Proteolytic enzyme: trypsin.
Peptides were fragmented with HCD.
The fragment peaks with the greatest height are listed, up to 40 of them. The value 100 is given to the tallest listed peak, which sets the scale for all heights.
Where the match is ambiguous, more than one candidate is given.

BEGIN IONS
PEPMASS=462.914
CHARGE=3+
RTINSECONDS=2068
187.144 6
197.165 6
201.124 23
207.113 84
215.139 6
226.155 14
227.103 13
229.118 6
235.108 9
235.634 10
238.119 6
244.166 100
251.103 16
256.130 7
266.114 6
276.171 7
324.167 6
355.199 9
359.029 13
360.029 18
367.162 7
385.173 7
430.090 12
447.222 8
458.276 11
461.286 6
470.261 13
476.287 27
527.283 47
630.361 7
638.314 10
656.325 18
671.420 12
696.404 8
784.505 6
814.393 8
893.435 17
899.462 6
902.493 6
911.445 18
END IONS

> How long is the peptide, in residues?
13 amino acid residues.

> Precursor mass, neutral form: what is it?
1385.720 Da, found by subtracting 1.00728 from the m/z and multiplying the difference by 3.

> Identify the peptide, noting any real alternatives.
SFKLPGTEGPEPK, very high, 99%

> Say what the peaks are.
244.166 [y2], 470.261 [y4], 235.634 [y4^2], 527.283 [y5], 656.325 [y6], 814.393 [y8], 911.445 [y9], 235.108 [b2], 476.287 [b4], 630.361 [b6], 226.155 [y2-H2O], 355.199 [y3-H2O], 638.314 [y6-H2O], 893.435 [y9-H2O], 447.222 [y9-H2O^2], 458.276 [b4-H2O], 899.462 [b9-H2O], 207.113 [a2], 227.103 [int PE], 238.119 [int PGT-H2O], 256.130 [int PGT], 276.171 [int FK], 385.173 [int PGTE]

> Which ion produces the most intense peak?
m/z 244.166 is y2: the last 2 residues (PK), charge 1+.

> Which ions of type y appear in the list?
y2, y4, y5, y6, y8 and y9.

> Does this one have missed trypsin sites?
1 (after K3).

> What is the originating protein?
Uncharacterized protein (CT0731, Q8KEF8), residues 56 to 68.